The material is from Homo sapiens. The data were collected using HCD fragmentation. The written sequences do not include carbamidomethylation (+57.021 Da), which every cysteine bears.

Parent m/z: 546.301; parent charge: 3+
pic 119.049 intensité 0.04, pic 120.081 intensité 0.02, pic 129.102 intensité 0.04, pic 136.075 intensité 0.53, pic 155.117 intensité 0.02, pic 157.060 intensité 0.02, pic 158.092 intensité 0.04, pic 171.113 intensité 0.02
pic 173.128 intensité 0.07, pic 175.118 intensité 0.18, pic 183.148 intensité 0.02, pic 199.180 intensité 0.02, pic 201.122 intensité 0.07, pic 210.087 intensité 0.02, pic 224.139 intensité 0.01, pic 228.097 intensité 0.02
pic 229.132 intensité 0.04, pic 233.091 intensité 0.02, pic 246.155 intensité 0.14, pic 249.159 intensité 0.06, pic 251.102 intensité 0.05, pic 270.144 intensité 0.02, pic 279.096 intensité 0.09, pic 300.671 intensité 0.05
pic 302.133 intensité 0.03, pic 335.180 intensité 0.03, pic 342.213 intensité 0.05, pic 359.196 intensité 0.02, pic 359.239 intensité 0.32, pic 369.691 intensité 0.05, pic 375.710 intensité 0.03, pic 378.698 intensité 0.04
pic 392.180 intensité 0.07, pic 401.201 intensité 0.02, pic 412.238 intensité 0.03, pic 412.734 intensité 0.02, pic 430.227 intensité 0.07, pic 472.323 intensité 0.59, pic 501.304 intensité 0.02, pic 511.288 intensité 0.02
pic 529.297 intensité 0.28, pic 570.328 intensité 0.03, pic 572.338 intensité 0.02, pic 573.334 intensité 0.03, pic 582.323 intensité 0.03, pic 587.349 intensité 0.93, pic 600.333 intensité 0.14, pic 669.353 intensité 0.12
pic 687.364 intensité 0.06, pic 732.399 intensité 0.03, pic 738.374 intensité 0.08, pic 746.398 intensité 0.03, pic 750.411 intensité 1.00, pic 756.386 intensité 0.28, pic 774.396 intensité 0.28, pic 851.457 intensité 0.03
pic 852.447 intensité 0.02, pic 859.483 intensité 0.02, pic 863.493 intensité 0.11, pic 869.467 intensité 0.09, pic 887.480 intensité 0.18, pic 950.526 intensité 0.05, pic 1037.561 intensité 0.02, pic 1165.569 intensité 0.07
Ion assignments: 136.08 = Y immonium, 158.09 = y1-NH3, 171.11 = int(AV), 173.13 = int(SL-CO), 175.12 = y1, 201.12 = int(SL), 229.13 = y2-NH3, 246.16 = y2, 251.10 = int(YD-CO), 279.10 = int(YD), 300.67 = b6^2+, 302.13 = int(TEA), 335.18 = b7-H2O^2+, 342.21 = y3-NH3, 359.20 = b3, 359.24 = y3, 375.71 = y6^2+, 378.70 = b8-H2O^2+, 392.18 = int(LYD), 401.20 = int(TEAV), 430.23 = b4, 472.32 = y4, 501.30 = a5, 511.29 = b5-H2O, 529.30 = b5, 570.33 = y5-NH3, 572.34 = a6, 582.32 = b6-H2O, 587.35 = y5, 600.33 = b6, 669.35 = b7-H2O, 687.36 = b7, 732.40 = y6-H2O, 746.40 = a8, 750.41 = y6, 756.39 = b8-H2O, 774.40 = b8, 859.48 = a9, 863.49 = y7, 869.47 = b9-H2O, 887.48 = b9, 950.53 = y8, 1037.56 = y9, 1165.57 = b11
Candidate sequences:
1. KTEAVASSLYDILAR - very strong
Modifications: none
Elemental formula: C72H121N19O24
Calculated monoisotopic mass: 1635.8832 Da
Explained intensity: 91%
Bond coverage: 12 of 14
Taxon: Homo sapiens
Measured neutral mass: 1635.881 Da
Residues whose order the peaks leave open: K1-E3